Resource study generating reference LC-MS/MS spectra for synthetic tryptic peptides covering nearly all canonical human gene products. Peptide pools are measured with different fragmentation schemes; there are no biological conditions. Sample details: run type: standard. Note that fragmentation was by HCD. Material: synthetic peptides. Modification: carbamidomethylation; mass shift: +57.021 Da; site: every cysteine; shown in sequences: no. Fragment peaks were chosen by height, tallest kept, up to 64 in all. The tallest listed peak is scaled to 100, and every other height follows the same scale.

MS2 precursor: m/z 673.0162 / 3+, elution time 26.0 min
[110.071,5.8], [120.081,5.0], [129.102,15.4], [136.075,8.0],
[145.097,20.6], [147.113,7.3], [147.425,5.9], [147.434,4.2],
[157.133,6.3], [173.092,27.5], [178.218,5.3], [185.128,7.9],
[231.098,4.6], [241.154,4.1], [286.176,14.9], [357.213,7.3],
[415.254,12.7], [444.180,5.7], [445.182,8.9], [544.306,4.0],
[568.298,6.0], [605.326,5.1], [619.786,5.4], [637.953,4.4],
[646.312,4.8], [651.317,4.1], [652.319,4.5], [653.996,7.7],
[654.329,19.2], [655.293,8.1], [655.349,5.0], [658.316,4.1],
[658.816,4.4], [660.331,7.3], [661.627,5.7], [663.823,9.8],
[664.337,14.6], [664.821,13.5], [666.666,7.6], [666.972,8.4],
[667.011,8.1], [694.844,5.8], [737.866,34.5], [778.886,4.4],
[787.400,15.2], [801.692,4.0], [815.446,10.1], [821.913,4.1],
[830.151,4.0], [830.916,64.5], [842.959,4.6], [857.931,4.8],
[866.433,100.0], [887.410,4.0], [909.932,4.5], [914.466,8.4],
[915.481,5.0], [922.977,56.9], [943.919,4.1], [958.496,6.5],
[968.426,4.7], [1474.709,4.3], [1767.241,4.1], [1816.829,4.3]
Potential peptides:
1. TAIASVSTLRNNEPNSQSK: probable
Mods: none | Formula: C82H141N27O32 | Precursor error: +1.6 ppm | Share of listed intensity explained: 59% | Cleavages seen: 8 of 18 | Observed mass: 2016.027 Da
Interpreted peaks: 147.113 [y1+]; 660.331 [y6+]; 737.866 [y13++]; 787.400 [y14++]; 830.916 [y15++]; 866.433 [y16++]; 922.977 [y17++]; 958.496 [y18++]; 173.092 [b2+]; 286.176 [b3+]; 357.213 [b4+]; 129.102 [y1-H2O+]; 778.886 [y14-NH3++]; 821.913 [y15-H2O++]; 914.466 [y17-NH3++]; 145.097 [a2+]; 667.011 [prec-H2O+++]; 157.133 [AI-CO internal]; 185.128 [AI internal]